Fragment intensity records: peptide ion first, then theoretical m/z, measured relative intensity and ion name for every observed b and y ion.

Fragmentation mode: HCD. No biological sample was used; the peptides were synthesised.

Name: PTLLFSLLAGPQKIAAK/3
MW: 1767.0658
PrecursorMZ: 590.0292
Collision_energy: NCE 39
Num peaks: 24
147.113 98 y1
199.108 94 b2
218.150 36 y2
289.187 44 y3
312.192 57 b3
378.242 44 y7 2+
402.271 37 y4
406.753 39 y8 2+
425.276 33 b4
442.272 35 y9 2+
498.814 7 y10 2+
530.366 37 y5
572.344 17 b5
598.872 10 y12 2+
658.425 15 y6
659.376 30 b6
672.406 20 y13 2+
755.477 64 y7
772.460 16 b7
812.499 98 y8
883.536 100 y9
996.620 47 y10
1196.736 22 y12
1343.805 13 y13

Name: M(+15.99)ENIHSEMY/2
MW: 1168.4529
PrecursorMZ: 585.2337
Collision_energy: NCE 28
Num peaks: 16
182.081 100 y1
277.085 12 b2
313.122 37 y2
321.139 4 b5 2+
364.655 5 b6 2+
391.128 10 b3
429.177 59 b7 2+
494.697 7 b8 2+
504.212 8 b4
641.271 15 b5
666.255 11 y5
728.303 10 b6
857.346 75 b7
893.382 16 y7
988.386 41 b8
1022.425 8 y8

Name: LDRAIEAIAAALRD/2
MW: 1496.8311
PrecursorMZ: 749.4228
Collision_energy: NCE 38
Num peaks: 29
134.045 2 y1
229.118 7 b2
290.146 7 y2
385.214 30 b7 2+
385.219 30 b3
403.230 4 y3
441.756 7 b8 2+
456.257 7 b4
474.267 5 y4
477.274 11 b9 2+
512.793 5 b10 2+
545.304 8 y5
569.341 9 b5
616.341 19 y6
635.367 100 y12 2+
682.904 26 b13 2+
692.881 5 y13 2+
698.383 14 b6
729.425 13 y7
769.420 18 b7
800.462 29 y8
882.504 12 b8
929.505 34 y9
953.541 14 b9
1024.579 16 b10
1042.589 16 y10
1095.616 21 b11
1113.626 31 y11
1208.700 4 b12

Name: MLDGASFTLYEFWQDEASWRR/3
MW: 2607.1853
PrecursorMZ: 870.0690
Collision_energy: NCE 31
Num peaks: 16
175.119 8 y1
245.132 20 b2
360.159 6 b3
460.223 4 y7 2+
488.217 4 b5
690.826 5 y10 2+
804.411 17 y6
836.879 11 y12 2+
893.421 12 y13 2+
943.945 26 y14 2+
1017.479 23 y15 2+
1060.995 51 y16 2+
1096.513 10 y17 2+
1125.024 44 y18 2+
1182.538 100 y19 2+
1239.080 15 y20 2+

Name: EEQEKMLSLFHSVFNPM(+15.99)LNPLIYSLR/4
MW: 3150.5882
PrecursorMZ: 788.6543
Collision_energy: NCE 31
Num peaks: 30
175.119 6 y1
259.092 2 b2
288.203 2 y2
375.235 6 y3
387.151 1 b3
431.263 28 y7 2+
488.285 3 y8 2+
516.194 2 b4
538.298 24 y4
607.294 8 b15 3+
639.645 2 b16 3+
651.382 32 y5
666.871 12 y11 2+
686.832 3 b11 2+
688.657 3 b17 3+
730.348 4 b12 2+
764.466 12 y6
775.329 2 b6
779.882 9 b13 2+
853.416 17 b14 2+
861.519 100 y7
888.413 5 b7
910.438 100 b15 2+
958.964 3 b16 2+
975.562 25 y8
1032.482 13 b17 2+
1088.646 10 y9
1089.024 2 b18 2+
1146.045 5 b19 2+
1235.598 3 b10

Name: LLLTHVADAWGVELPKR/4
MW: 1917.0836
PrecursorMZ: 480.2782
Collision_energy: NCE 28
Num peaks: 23
175.119 4 y1
227.175 28 b2
257.179 6 y4 2+
321.700 6 y5 2+
371.235 6 y6 2+
399.745 14 y7 2+
400.267 23 y3
492.785 9 y8 2+
493.269 41 y13 3+
513.351 13 y4
526.951 28 y14 3+
528.303 7 y9 2+
560.811 3 b10 2+
564.646 100 y15 3+
585.817 9 y10 2+
602.340 47 y16 3+
621.336 17 y11 2+
642.393 32 y5
670.870 19 y12 2+
739.399 8 y13 2+
741.462 6 y6
789.923 4 y14 2+
798.483 22 y7

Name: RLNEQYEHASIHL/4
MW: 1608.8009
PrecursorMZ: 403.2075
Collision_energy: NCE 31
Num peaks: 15
132.102 36 y1
269.161 73 y2
270.192 79 b2
339.190 68 y6 2+
382.245 10 y3
384.235 100 b3
403.711 54 y7 2+
469.277 20 y4
485.241 50 y12 3+
485.243 50 y8 2+
513.278 50 b4
540.314 45 y5
641.337 15 b5
677.373 18 y6
806.416 6 y7

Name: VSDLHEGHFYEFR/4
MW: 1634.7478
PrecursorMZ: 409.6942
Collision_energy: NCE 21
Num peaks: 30
175.119 1 y1
187.108 1 b2
276.642 1 b5 2+
292.472 1 b8 3+
302.135 1 b3
307.650 1 y4 2+
322.187 3 y2
381.184 2 y5 2+
395.849 1 b10 3+
407.853 3 y9 3+
438.204 1 b8 2+
445.547 9 y10 3+
449.714 1 y6 2+
451.230 3 y3
478.225 2 y7 2+
483.890 8 y11 3+
487.886 1 b12 3+
511.738 1 b9 2+
512.900 100 y12 3+
542.746 3 y8 2+
611.275 6 y9 2+
614.293 5 y4
657.791 1 b11 2+
667.817 2 y10 2+
725.331 1 y11 2+
731.325 1 b12 2+
761.362 2 y5
875.401 1 b8
955.442 1 y7
1084.485 1 y8

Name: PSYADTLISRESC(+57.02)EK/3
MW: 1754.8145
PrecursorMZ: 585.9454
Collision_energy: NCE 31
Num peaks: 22
147.113 17 y1
185.092 32 b2
276.155 4 y2
348.155 6 b3
419.193 2 b4
436.186 3 y3
504.743 3 y8 2+
523.218 4 y4
534.219 4 b5
561.285 5 y9 2+
611.808 23 y10 2+
660.825 3 b12 2+
669.322 22 y11 2+
704.840 41 y12 2+
748.351 3 b7
786.372 66 y13 2+
829.888 100 y14 2+
895.394 9 y7
1008.478 9 y8
1121.562 3 y9
1222.610 3 y10
1337.637 3 y11

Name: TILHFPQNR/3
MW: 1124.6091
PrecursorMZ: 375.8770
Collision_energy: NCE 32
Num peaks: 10
175.119 35 y1
215.139 4 b2
257.640 6 y4 2+
289.162 5 y2
399.704 13 y6 2+
417.220 9 y3
456.246 3 y7 2+
514.273 100 y4
661.342 67 y5
798.401 7 y6